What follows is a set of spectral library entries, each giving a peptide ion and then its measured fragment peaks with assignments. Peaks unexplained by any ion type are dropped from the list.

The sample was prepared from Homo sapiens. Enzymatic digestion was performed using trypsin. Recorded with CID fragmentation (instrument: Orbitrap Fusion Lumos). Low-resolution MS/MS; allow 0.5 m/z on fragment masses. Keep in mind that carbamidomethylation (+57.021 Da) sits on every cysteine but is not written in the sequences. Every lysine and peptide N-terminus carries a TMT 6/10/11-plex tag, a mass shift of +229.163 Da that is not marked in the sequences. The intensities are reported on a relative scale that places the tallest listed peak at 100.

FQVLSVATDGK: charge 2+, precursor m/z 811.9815
376.3[26] y1
433.3[100] y2
505.4[28] b2
604.4[30] b3
717.5[37] b4
720.5[38] y5
906.5[34] y7
1019.6[27] y8
1190.7[37] b9
1247.8[23] b10
Estimated confidence: 99%

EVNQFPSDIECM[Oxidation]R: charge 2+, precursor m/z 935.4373
359.2[13] b1
458.4[13] b2
700.5[32] b4
724.4[54] y5
847.5[70] b5
926.6[14] b6-H2O
1023.5[41] y8
1146.6[100] b8
1170.6[15] y9
1259.7[11] b9
1388.7[25] b10
1412.7[14] y11
Estimated confidence: 99%

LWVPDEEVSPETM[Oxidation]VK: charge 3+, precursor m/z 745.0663
376.3[29] y1
377.3[6] y1 isotope
475.5[100] y2
476.4[9] y2 isotope
510.1[5] y7-H2O++
519.1[36] y7++
549.7[6] b7++
599.6[24] b8++
622.5[10] y3
628.5[20] b3
643.2[40] b9++
723.4[8] y4
803.8[5] y12++
949.6[28] y6
950.6[21] y6 isotope
1036.6[12] y7
1098.7[11] b7
1197.7[15] b8
1284.7[26] b9
Estimated confidence: 99%

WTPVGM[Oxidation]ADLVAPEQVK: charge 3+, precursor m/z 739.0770
376.3[20] y1
415.5[33] y5++
451.0[21] y6++
459.4[5] b6++
475.4[10] y2
552.3[8] b8++
603.4[6] y3
609.2[49] b9++
649.4[6] b10-H2O++
658.8[100] b10++
693.8[32] b11++
713.4[6] b4
829.6[66] y5
830.6[39] y5 isotope
900.6[28] y6
901.6[18] y6 isotope
999.7[5] y7
1103.6[5] b8
1315.7[4] b10
1386.8[10] b11
Estimated confidence: 99%

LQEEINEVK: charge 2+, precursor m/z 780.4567
315.3[15] a1
343.3[30] b1
376.3[57] y1
471.4[30] b2
475.4[58] y2
572.5[12] a3
600.4[46] b3
604.5[25] y3
701.5[28] y4-NH3 or a4
718.5[52] y4
729.5[72] b4
771.8[100] prec-H2O++
831.6[48] y5
842.6[36] b5
956.6[26] b6
960.6[49] y6
1057.6[11] a7
1085.7[96] b7
1089.6[43] y7
1184.7[68] b8
1199.7[15] y8-H2O
1200.7[21] y8-NH3
1217.7[50] y8
Estimated confidence: 99%